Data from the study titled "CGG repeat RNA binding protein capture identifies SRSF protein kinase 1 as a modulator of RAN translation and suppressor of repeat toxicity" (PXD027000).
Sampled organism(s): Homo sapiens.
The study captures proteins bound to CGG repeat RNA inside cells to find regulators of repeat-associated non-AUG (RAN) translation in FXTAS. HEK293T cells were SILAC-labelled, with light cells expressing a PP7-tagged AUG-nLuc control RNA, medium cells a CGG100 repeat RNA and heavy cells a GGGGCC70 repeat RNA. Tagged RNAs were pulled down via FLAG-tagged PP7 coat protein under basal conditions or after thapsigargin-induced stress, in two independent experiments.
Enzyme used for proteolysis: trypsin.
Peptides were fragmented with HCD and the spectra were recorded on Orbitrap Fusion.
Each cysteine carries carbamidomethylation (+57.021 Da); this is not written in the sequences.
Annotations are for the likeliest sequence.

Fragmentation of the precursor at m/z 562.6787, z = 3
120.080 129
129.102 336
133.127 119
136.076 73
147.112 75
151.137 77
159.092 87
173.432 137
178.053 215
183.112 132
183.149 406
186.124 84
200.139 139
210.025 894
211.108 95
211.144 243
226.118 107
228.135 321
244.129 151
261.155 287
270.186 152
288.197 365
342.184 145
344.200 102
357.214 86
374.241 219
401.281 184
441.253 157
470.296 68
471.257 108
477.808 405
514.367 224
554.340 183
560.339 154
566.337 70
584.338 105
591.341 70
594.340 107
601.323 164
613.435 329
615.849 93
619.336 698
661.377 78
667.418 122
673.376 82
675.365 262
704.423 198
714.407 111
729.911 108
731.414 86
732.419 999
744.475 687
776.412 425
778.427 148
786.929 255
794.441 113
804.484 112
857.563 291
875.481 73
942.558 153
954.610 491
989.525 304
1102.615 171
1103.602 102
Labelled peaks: 151.14 = y1, 288.20 = y2, 401.28 = y3, 514.37 = y4, 613.44 = y5, 744.48 = y6, 857.56 = y7, 954.61 = y8, 477.81 = y8²⁺, 619.34 = b7, 732.42 = b8, 942.56 = b10, 133.13 = y1-H2O, 270.19 = y2-H2O, 704.42 = y14-NH3²⁺, 601.32 = b7-H2O, 714.41 = b8-H2O, 591.34 = a7, 183.15 = LP-CO internal, 211.14 = LP internal, 342.18 = PLM internal, 344.20 = LMV internal, 441.25 = PLMV internal, 554.34 = PLMVI internal, 667.42 = PLMVII internal
Possible peptides:
1) K[+4.0251]EAAASGLPLMVIIHK[+4.0251] - 0.99
Mods: a SILAC label on K1 and a SILAC label on K16
Formula: C76H124[2H]8N20O20S
Precursor error: -0.4 ppm
Bond coverage: 9 of 15
Protein's organism: Homo sapiens
Observed mass: 1685.014 Da
Order not shown by the fragments: K1-G7